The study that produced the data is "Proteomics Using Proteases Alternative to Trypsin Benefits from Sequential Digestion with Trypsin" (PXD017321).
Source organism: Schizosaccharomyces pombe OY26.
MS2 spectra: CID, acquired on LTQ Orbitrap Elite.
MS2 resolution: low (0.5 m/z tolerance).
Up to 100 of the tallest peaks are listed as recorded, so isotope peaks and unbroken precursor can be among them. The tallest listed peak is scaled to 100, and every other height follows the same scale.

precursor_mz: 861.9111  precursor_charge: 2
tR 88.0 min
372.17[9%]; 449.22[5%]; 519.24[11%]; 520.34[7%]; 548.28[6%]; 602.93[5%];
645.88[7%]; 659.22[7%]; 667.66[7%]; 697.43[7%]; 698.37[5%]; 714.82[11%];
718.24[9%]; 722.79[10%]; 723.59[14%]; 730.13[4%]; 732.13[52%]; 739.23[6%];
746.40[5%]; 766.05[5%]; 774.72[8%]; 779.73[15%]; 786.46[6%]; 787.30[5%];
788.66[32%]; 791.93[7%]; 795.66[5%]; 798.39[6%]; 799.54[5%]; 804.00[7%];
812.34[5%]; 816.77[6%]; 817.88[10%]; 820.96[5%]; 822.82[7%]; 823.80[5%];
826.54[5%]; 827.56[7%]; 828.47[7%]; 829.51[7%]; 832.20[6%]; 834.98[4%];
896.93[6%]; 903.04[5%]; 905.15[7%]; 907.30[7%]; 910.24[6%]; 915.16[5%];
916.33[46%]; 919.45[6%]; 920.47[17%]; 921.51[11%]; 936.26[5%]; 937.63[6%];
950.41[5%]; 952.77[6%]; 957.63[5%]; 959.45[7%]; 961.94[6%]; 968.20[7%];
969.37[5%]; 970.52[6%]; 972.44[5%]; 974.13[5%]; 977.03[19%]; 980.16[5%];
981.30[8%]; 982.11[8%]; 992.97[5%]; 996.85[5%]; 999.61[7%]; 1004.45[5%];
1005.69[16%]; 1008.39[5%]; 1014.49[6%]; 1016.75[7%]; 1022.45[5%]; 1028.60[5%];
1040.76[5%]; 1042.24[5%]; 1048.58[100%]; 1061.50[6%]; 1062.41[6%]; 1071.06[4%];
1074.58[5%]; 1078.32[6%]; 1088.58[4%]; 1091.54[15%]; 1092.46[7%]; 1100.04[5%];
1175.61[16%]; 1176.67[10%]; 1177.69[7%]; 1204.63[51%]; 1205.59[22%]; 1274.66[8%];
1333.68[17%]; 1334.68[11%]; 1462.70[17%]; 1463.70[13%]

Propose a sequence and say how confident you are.
- DGIYVSERGNIEELE [0.99]

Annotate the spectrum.
b13++ at 732.13; b11+ at 1204.63; b14++ at 788.66; b11+ iso1 at 1205.59; b13+ at 1462.70; b12+ at 1333.68; b8+ at 920.47; y10+ at 1175.61; b10+ at 1091.54; b13+ iso1 at 1463.70; y4+ at 519.24; b12+ iso1 at 1334.68; b8+ iso1 at 921.51; y10+ iso1 at 1176.67; y3-H2O+ at 372.17; y11+ at 1274.66; b10+ iso1 at 1092.46; y7-NH3+ at 786.46; b5+ at 548.28; b10-NH3+ at 1074.58; b4+ at 449.22; y9+ at 1088.58

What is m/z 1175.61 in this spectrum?
The peak at m/z 1175.61 is the ion y10+, which here means the last 10 residues (SERGNIEELE), charge 1+.

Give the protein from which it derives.
Large ribosomal subunit protein uL6A (rpl901, Q10232), residues 175 to 189 (shared; other genes: 1).

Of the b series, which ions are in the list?
b4, b5, b8, b10, b11, b12, b13 and b14.

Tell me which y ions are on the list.
y4, y9, y10 and y11.